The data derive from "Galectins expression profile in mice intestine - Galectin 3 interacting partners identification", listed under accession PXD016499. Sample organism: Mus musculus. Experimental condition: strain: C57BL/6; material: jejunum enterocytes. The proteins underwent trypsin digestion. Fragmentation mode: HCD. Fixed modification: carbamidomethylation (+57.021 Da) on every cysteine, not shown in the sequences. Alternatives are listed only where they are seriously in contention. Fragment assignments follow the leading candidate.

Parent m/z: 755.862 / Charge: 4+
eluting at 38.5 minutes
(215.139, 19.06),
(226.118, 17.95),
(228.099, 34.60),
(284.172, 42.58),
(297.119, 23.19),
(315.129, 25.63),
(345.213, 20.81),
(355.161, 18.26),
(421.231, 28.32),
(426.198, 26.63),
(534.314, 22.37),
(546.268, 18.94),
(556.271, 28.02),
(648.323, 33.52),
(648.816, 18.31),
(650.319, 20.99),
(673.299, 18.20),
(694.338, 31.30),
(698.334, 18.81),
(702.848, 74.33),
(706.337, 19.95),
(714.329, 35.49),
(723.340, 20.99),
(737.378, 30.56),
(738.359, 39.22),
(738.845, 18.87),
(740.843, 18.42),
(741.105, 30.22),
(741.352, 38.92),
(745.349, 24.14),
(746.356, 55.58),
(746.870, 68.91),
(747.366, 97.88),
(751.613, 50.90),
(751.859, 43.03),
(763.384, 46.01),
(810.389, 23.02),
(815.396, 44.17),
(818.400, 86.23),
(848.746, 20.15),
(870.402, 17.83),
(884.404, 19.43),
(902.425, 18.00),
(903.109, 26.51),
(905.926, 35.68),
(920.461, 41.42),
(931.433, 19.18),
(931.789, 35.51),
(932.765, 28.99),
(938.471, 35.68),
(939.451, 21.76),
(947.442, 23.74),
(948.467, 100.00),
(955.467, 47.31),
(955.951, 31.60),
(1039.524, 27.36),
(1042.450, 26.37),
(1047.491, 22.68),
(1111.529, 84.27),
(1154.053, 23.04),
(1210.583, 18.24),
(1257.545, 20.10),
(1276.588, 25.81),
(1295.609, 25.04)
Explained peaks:
m/z 284.172: y2
m/z 421.231: y3
m/z 534.314: y4
m/z 763.384: y6
m/z 948.467: y8
m/z 1111.529: y9
m/z 556.271: y9++
m/z 1210.583: y10
m/z 818.400: y14++
m/z 1047.491: y19++
m/z 1154.053: y22++
m/z 815.396: y23+++
m/z 931.789: y26+++
m/z 228.099: b2
m/z 315.129: b3
m/z 714.329: b6
m/z 1042.450: b10
m/z 1257.545: b13
m/z 870.402: b17++
m/z 905.926: b18++
m/z 955.467: b19++
m/z 746.356: y6-NH3
m/z 931.433: y8-NH3
m/z 902.425: y16-NH3++
m/z 297.119: b3-H2O
m/z 751.613: prec-NH3++++
m/z 226.118: internal-PQ
m/z 355.161: internal-PQE
m/z 426.198: internal-PQEA
m/z 751.859: prec-NH3++++ M+1
Interpretation: (+26)-NSSYVHGGVDASGKPQEAVYGQNDIHHK (more likely than not)